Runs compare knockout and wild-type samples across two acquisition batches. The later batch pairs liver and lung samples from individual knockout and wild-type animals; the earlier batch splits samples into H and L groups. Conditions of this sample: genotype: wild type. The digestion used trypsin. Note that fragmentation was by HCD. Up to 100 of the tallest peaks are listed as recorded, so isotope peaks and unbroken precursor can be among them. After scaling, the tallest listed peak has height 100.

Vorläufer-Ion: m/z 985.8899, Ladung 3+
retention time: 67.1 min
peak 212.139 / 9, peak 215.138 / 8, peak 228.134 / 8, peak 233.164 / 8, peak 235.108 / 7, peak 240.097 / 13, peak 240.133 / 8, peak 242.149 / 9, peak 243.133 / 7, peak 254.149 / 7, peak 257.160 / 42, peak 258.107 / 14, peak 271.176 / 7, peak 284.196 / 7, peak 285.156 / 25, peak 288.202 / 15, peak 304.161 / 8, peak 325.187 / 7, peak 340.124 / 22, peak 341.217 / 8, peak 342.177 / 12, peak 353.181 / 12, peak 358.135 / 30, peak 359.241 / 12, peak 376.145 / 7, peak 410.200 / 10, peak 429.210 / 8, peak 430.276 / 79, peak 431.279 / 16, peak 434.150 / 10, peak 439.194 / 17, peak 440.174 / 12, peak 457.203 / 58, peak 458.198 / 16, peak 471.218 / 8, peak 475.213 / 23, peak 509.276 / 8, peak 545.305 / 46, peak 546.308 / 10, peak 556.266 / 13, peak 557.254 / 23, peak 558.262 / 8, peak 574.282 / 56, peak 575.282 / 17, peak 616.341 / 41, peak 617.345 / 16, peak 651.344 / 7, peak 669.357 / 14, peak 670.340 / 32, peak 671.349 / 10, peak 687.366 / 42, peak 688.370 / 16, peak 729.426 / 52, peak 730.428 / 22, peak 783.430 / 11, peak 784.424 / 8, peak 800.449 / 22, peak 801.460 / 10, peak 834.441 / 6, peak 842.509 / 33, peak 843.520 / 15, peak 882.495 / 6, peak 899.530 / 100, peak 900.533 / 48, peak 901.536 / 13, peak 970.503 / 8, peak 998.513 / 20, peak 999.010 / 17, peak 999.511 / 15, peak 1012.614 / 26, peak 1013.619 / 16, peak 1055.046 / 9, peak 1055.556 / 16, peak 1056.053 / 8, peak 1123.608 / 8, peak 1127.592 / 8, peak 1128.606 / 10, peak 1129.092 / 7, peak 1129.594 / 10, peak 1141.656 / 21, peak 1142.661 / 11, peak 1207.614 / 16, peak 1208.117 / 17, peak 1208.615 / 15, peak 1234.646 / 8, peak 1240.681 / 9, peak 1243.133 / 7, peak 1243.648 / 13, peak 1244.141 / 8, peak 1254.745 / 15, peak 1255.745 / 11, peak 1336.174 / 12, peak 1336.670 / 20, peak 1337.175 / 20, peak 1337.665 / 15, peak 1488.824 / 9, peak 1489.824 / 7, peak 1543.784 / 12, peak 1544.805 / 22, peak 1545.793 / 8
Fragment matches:
- y2, 288.202
- y3, 359.241
- y4, 430.276
- y5, 545.305
- y6, 616.341
- y7, 729.426
- y8, 842.509
- y10, 1012.614
- y11, 1141.656
- y12, 1254.745
- y14, 1488.824
- b4, 376.145
- b5, 475.213
- b6, 574.282
- b7, 687.366
- b8, 800.449
- b11, 1127.592
- b12, 1240.681
- y2-NH3, 271.176
- y9-NH3, 882.495
- b4-H2O, 358.135
- b5-H2O, 457.203
- b6-H2O, 556.266
- b7-H2O, 669.357
- internal-LE-CO, 215.138
- internal-NL, 228.134
- internal-SF, 235.108
- internal-LE, 243.133
- internal-ADA, 258.107
- internal-LGI, 284.196
- internal-NLG, 285.156
- internal-LGGL, 341.217
- internal-NNL, 342.177
- y4 13C, 431.279
- y5 13C, 546.308
- b6 13C, 575.282
- y6 13C, 617.345
- b7 13C, 688.370
- y7 13C, 730.428
- y8 13C, 843.520
- y10 13C, 1013.619
- y11 13C, 1142.661
- y12 13C, 1255.745
- y14 13C, 1489.824
Proposed sequence: (+57.02)-SGSSVVLIVNNLGGLSFLELGIIADAAIR (65%); something unlisted (35%)
Observed mass: 2954.648 Da